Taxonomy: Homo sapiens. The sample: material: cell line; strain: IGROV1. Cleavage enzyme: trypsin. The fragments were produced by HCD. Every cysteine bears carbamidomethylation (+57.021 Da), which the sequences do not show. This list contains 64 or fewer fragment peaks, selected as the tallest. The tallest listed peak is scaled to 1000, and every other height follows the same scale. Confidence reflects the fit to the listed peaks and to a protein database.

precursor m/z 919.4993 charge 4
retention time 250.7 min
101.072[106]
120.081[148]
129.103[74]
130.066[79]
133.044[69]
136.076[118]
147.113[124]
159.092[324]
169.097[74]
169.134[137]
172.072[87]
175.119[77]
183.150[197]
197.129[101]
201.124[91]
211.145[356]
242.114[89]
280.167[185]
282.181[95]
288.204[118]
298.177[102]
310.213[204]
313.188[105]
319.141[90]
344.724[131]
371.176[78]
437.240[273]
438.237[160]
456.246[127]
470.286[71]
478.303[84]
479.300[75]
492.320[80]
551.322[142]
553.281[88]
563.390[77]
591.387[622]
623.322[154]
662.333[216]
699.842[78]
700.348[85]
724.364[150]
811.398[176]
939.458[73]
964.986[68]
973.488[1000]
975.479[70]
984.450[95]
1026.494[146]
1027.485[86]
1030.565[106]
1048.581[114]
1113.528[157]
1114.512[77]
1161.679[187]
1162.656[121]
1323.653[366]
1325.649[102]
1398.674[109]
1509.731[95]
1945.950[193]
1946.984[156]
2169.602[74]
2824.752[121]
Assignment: PLVPAIPICSIPVTASLPPLEWPLSSQSGSYELR (0.90)
Mods: only the fixed ones
Elemental formula: C169H268N40O49S
Intensity explained: 68%
Backbone bonds with an ion: 16 of 33
Source protein: Nuclear factor of activated T-cells, cytoplasmic 2 (NFATC2, Q13469)
Position in protein: 378-411
Species: Homo sapiens
Matched peaks:
  973.488 y17^2
  591.387 b6
  1323.653 y12
  211.145 b2
  159.092 immonium W
  437.240 int. PPLE
  662.333 y12^2
  310.213 b3
  183.150 a2
  1161.679 b11
  280.167 int. SIP-H2O
  811.398 y7
  1113.528 y10
  623.322 int. PPLEW
  724.364 y6
  1026.494 y9
  169.134 int. VP-CO
  456.246 int. PVTAS
  288.204 y2
  136.076 immonium Y
  1048.581 b10
  101.072 immonium Q
  298.177 int. SIP
  197.129 int. VP
  1509.731 y13
  282.181 int. PAI
  201.124 int. SI
  478.303 b5
  492.320 int. PAIPI
  371.176 int. PIC
  175.119 y1
  563.390 a6
  169.097 int. PA
  939.458 y8
  133.044 immonium C(cam)